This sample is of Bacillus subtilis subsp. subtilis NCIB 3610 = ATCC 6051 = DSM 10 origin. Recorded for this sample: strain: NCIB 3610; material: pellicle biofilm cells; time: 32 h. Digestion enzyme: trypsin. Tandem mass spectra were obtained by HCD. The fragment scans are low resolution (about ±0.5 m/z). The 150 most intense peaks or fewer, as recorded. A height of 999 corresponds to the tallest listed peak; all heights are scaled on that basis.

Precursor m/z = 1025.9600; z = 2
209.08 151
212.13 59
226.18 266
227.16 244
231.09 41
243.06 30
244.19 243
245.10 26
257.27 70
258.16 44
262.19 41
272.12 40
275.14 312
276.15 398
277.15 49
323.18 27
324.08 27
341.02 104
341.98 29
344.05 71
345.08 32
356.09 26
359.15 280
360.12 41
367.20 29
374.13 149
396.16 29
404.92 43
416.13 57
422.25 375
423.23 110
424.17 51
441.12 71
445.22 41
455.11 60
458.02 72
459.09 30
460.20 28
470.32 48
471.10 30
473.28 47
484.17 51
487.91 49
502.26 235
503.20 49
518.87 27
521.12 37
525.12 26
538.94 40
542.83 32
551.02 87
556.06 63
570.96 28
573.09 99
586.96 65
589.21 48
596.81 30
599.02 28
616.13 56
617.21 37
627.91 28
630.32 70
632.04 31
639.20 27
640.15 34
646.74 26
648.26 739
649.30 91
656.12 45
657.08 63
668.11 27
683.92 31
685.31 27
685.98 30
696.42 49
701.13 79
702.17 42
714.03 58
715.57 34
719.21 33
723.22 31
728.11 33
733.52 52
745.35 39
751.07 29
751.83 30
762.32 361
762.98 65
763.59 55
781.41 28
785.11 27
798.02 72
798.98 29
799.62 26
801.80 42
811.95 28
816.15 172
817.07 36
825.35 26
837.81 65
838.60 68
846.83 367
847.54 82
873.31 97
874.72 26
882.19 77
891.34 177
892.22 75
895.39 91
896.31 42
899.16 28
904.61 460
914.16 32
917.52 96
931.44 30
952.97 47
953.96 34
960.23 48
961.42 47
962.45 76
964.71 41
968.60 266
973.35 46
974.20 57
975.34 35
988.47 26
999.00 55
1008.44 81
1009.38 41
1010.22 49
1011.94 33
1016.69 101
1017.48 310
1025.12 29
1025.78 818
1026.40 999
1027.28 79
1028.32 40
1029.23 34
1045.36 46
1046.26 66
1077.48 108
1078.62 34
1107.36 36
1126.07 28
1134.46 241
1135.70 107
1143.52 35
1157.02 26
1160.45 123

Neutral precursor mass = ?
Taking the proton mass 1.00728 off the m/z and then multiplying by 2 gives 2049.905 Da.

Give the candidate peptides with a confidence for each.
DKDGGNNDTGWENPEFKK
Reliability: 99%
Next best: none in contention

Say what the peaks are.
  226.18 b2-H2O
  244.19 b2
  257.27 y2-H2O
  275.14 y2
  341.02 b3-H2O
  359.15 b3
  360.12 b3 13C
  416.13 b4
  422.25 y3
  423.23 y3 13C
  445.22 a5
  455.11 b5-H2O
  473.28 b5
  551.02 y4
  586.96 b6
  630.32 y5-H2O
  648.26 y5
  649.30 y5 13C
  701.13 b7
  702.17 b7 13C
  762.32 y6
  816.15 b8
  817.07 b8 13C
  846.83 y15^2
  873.31 y7-H2O
  891.34 y7
  892.22 y7 13C
  904.61 y16^2
  968.60 y17^2
  1077.48 y8
  1078.62 y8 13C
  1134.46 y9
  1160.45 b11

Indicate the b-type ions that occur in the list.
b2, b3, b4, b5, b6, b7, b8 and b11.

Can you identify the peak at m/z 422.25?
The annotation at m/z 422.25 is y3, which stands for the last 3 residues (FKK), charge 1+.

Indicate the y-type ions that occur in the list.
y2, y3, y4, y5, y6, y7, y8, y9, y15, y16 and y17.